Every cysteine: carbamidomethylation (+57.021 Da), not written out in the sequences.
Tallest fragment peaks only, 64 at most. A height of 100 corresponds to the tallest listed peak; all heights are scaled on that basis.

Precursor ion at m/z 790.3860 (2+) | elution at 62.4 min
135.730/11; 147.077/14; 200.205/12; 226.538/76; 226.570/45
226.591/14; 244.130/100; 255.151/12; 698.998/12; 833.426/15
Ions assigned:
- y1 +Q, 147.077
- y2 +P, 244.130
- b7, 833.426
Top candidate: FKVTEIDPEYNPQ
Est. probability: 0.90
Modified residues: none
Chemical formula: C72H106N16O24
Calculated monoisotopic mass: 1578.7566 Da
Precursor mass error: +0.5 ppm
Share of listed intensity explained: 41%
Backbone bonds with an ion: 3 of 12
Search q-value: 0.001
Protein match: Uncharacterized protein involved in the oxidation of intracellular sulfur (Ferpe_0828, H9UBQ1)
Protein's organism: Fervidobacterium pennivorans
Measured neutral mass: 1578.757 Da
Cleavage: one end was not made by the enzyme

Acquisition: Sample origin: Fervidobacterium pennivorans DSM 9078. Sample conditions: strain: DSM 9078; genome: CP003260. Cleavage enzyme: trypsin. Note that the instrument was Orbitrap Exploris 480.